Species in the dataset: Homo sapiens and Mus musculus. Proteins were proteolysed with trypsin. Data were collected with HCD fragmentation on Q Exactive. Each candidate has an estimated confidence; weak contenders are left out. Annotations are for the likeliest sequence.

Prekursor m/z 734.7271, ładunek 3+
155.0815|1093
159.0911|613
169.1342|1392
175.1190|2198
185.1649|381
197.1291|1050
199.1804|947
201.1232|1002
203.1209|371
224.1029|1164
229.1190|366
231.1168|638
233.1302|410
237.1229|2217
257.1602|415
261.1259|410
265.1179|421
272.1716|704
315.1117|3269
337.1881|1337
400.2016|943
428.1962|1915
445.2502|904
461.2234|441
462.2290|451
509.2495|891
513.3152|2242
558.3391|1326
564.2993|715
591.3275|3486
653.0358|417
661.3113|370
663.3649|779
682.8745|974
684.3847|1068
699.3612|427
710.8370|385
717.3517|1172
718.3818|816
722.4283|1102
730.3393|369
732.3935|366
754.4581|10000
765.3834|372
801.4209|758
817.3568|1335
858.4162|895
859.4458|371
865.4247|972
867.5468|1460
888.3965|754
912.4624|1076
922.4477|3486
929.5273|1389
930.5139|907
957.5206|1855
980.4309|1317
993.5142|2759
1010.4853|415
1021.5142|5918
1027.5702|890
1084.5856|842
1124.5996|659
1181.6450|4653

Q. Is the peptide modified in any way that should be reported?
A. Yes, it carries oxidation on M1 and carbamidomethylation on C12.

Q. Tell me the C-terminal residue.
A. Arginine (R)

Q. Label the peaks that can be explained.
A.
* 175.12 = y1 +R
* 445.25 = y5
* 558.34 = y6 +L
* 754.46 = y8 +PV
* 867.55 = y9 +L
* 1027.57 = y10 +C[+57.0215]
* 1084.59 = y11 +G
* 1181.65 = y12 +P
* 591.33 = y12++
* 564.30 = b4
* 663.36 = b5 +V
* 865.42 = b7 +SD
* 922.45 = b8 +G
* 1021.51 = b9 +V
* 400.20 = b3-NH3
* 732.39 = b6-H2O
* 801.42 = b7-CH4SO
* 957.52 = b9-CH4SO
* 993.51 = a9
* 155.08 = PG internal
* 169.13 = VP-CO internal
* 197.13 = VP internal
* 315.11 = PGC[+57.0215] internal
* 428.20 = PGC[+57.0215]L internal

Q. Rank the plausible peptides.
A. M[+15.9949]RLFVSDGVPGC[+57.0215]LPVLAAAGR
Confidence: 0.99
Alternatives: none found

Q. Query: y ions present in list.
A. y1, y5, y6, y8, y9, y10, y11 and y12.

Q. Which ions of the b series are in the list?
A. b4, b5, b7, b8 and b9.